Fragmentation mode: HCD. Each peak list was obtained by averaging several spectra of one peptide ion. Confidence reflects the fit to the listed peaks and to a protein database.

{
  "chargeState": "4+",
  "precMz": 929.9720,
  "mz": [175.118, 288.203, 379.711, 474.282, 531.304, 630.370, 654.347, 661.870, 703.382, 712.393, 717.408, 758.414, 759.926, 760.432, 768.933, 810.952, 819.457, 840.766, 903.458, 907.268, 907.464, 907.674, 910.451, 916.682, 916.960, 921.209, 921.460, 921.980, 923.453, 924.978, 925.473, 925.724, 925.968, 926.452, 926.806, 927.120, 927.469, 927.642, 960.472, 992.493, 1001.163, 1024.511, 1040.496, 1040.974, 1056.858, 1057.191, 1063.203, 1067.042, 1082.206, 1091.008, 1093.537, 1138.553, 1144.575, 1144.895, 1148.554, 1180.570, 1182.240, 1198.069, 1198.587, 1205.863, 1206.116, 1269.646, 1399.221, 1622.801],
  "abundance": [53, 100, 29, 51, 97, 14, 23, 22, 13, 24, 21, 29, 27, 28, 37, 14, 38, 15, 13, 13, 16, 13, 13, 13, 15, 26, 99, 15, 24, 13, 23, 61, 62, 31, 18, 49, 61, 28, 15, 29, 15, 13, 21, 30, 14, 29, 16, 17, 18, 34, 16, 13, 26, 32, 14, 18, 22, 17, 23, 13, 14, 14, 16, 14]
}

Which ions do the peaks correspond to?
- y1+, 175.118
- y2+, 288.203
- y3+, 474.282
- y4+, 531.304
- y5+, 630.370
- y6+, 717.408
- y8+, 921.460
- y9+, 992.493
- y10+, 1093.537
- y11+, 1180.570
- y18++, 960.472
- y20++, 1091.008
- y22++, 1198.069
- b7+, 654.347
- b13++, 661.870
- b14++, 712.393
- b15++, 768.933
- b16++, 819.457
- b20++, 1067.042
- y8-H2O+, 903.458
- y21-H2O++, 1138.553
- b14-H2O++, 703.382
- b15-H2O++, 759.926
- b16-NH3++, 810.952
- prec-H2O++++, 925.473
- prec-NH3++++, 925.724
- b15-H2O++ 13C, 760.432
- prec-NH3++++ 13C, 925.968
- y22++ 13C, 1198.587

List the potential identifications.
* ESGPALVKPTQTLTLTC(+57.02)TFSGFSLSTAGM(+15.99)SVGWIR (0.99)